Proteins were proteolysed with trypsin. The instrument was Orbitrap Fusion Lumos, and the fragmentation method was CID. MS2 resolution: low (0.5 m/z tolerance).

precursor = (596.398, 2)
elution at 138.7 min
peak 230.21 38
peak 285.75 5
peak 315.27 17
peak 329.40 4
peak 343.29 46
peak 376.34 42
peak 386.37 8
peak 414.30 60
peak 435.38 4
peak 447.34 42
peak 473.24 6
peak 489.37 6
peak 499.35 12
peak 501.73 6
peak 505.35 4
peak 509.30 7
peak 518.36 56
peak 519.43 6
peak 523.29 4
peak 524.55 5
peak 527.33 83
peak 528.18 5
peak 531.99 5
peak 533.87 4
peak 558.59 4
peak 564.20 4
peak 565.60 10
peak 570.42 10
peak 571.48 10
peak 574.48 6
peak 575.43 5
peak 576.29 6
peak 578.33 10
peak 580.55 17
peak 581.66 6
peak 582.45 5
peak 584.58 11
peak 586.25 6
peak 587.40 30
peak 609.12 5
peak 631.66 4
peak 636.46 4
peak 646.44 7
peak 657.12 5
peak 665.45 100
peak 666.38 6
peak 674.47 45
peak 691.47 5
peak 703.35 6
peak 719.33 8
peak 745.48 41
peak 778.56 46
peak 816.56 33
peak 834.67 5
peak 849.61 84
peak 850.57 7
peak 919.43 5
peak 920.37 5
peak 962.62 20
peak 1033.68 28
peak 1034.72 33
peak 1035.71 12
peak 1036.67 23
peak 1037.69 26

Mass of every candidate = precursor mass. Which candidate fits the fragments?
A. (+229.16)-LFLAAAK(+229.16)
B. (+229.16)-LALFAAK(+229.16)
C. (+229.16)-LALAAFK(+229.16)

The answer is B. Matching the b and y ions to the spectrum gives 8 for A, 12 for B and 9 for C.

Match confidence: very high
Assignments: 376.34 y1, 447.34 y2, 518.36 y3, 665.45 y4, 778.56 y5, 849.61 y6, 343.29 b1, 414.30 b2, 527.33 b3, 674.47 b4, 745.48 b5, 816.56 b6, 509.30 b3-18, 315.27 a1, 386.37 a2, 499.35 a3, 646.44 a4, 587.40 precursor-18^2+, 519.43 y3 iso1, 528.18 b3 iso1, 666.38 y4 iso1, 850.57 y6 iso1